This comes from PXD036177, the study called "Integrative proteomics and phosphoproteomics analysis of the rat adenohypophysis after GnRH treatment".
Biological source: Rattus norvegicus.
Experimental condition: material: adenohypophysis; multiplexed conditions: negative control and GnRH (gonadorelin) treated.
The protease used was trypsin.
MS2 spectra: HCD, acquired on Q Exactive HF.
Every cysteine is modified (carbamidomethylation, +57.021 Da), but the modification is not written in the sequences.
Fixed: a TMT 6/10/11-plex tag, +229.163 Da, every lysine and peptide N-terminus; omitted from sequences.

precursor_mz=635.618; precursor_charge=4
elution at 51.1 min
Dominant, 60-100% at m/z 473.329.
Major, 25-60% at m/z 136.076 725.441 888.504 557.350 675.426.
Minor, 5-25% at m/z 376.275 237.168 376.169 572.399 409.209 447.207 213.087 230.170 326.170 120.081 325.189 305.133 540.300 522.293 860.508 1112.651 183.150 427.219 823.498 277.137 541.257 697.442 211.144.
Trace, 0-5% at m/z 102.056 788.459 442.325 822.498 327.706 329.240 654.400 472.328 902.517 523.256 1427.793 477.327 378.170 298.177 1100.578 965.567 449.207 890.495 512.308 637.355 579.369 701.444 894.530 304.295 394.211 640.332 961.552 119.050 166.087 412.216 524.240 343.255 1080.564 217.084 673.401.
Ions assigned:
Imm-E: 102.056
Imm-Y: 136.076
LP-CO internal: 183.150
LP internal: 211.144
DP internal: 213.087
SE internal: 217.084
whole tag: 230.170
y2^2: 237.168
PLN internal: 325.189
LDP internal: 326.170
b1: 329.240
y1: 376.275
PLNS internal: 412.216
PDIT internal: 427.219
b2: 442.325
y2: 473.329
PDITL internal: 540.300
b3: 557.350
y3: 572.399
PDITLP internal: 637.355
PLNSEV internal: 640.332
b4: 654.400
a5: 697.442
y4: 701.444
b5: 725.441
a6: 860.508
b6: 888.504
y6: 902.517
b8: 1100.578
y8: 1112.651
b11: 1427.793
Rank 1: VLDPAYPDITLPLNSEVPK
Reliability: secure, 99%
Not ruled out: none
Modified residues: only the fixed ones
Formula: C112[13C]8H193N23[15N]2O34
Theoretical neutral mass: 2538.4351 Da
Bonds covered: 13 of 18
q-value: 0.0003
Protein: Ubiquitin conjugation factor E4 (Ube4b, A0A8I6GAW9)
Residues: 943-961
Precursor neutral mass: 2538.443 Da